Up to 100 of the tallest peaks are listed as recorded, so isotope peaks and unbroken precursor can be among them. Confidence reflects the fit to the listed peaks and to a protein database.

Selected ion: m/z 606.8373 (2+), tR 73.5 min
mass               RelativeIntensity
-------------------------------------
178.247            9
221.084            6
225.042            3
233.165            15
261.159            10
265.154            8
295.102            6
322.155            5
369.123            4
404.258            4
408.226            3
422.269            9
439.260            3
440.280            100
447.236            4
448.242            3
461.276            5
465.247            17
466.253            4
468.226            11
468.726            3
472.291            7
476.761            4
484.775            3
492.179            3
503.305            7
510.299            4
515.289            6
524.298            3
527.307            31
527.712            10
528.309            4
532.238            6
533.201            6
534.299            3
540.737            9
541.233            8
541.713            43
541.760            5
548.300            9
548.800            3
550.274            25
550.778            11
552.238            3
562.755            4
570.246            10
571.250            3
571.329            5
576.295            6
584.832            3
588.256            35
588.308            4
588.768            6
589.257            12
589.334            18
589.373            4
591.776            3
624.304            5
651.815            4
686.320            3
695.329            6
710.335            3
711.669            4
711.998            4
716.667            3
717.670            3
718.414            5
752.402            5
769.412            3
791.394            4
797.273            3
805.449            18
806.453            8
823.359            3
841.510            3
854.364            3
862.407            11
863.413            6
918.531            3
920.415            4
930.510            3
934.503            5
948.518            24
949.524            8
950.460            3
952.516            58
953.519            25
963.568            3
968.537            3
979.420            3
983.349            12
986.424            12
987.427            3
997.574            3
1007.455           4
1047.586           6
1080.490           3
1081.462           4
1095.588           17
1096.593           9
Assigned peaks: y2 +FV 265.154 | y4 +PV 461.276 | y5 +K 589.373 | y6 +E 718.414 | y7 +S 805.449 | y8 +F 952.516 | y8++ 476.761 | b2 +FI 261.159 | b3 +F 408.226 | b5 +SE 624.304 | b6 +K 752.402 | b8 +PV 948.518 | b9 +F 1095.588 | b9++ 548.300 | y8-H2O 934.503 | y9-H2O 1047.586 | y9-H2O++ 524.298 | b8-H2O 930.510 | a2 233.165 | internal-KPVF 472.291 | b9++ 13C 548.800 | y7 13C 806.453 | b8 13C 949.524 | y8 13C 953.519 | b9 13C 1096.593
Interpretation: FIFSEKPVFV [0.99]
Modifications: none | Elemental formula: C62H89N11O14 | Monoisotopic mass: 1211.6590 Da | Backbone bonds with an ion: 7 of 9 | Precursor neutral mass: 1211.660 Da | Residues the ladder does not order: F1-I2, P7-V8

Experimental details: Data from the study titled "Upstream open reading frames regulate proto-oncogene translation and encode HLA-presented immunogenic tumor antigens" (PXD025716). Sample source (organism): Homo sapiens. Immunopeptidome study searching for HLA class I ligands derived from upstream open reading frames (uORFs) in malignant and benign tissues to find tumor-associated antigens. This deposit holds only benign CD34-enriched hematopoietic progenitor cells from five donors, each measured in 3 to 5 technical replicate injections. Sample details: material: CD34-enriched hematopoietic progenitor cells from mobilized blood; clinical group: benign (no hematological malignancy); extract: HLA class I peptides (W6/32 immunoaffinity); method: nano-LC-MS/MS, Orbitrap Fusion Lumos, CID, positive. The spectra come from peptides that were not subjected to protease digestion. The technique used to fragment the peptides was CID.